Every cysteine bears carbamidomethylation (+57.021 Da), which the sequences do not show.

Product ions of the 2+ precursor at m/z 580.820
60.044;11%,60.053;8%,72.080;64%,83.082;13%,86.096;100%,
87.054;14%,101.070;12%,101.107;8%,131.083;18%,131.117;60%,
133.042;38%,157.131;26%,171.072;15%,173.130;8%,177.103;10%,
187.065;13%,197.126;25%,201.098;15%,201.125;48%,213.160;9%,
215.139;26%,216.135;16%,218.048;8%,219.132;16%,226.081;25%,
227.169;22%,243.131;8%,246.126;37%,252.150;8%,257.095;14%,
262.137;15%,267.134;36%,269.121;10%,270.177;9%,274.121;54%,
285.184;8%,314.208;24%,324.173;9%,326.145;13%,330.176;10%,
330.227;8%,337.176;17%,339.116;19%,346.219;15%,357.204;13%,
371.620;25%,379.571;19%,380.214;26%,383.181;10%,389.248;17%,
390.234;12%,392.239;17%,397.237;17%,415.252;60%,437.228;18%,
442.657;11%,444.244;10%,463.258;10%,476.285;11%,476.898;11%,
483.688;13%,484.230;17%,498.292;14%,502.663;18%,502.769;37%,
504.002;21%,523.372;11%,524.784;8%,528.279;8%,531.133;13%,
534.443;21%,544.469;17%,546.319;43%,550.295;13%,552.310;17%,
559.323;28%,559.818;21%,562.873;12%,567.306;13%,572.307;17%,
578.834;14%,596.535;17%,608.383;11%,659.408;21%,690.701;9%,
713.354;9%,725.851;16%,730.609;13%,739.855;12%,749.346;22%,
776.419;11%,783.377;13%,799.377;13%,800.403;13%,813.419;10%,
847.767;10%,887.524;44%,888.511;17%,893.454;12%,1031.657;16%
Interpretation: ICLDILK[Carbamyl]DK [0.30] or ICLDILKDK[Carbamyl] [0.05] or something else [0.65]
Neutral mass: 1159.625 Da
Annotated peaks, assuming the first: 86.096 = imm. L/I, 101.107 = imm. K, 133.042 = imm. C(cam), 246.126 = a2, 262.137 = y2, 274.121 = b2, 484.230 = b4-H2O, 546.319 = y4, 572.307 = precursor-NH3++, 659.408 = y5, 887.524 = y7

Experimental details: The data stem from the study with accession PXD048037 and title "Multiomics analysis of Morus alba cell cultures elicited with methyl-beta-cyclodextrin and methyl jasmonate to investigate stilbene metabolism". Sample source (organism): Morus alba. Conditions of this sample: material: suspension culture cells; extract: total protein, phenol extraction, tryptic digest. The protease used was trypsin. Which instrument and fragmentation? 6550 iFunnel Q-TOF LC/MS and CID.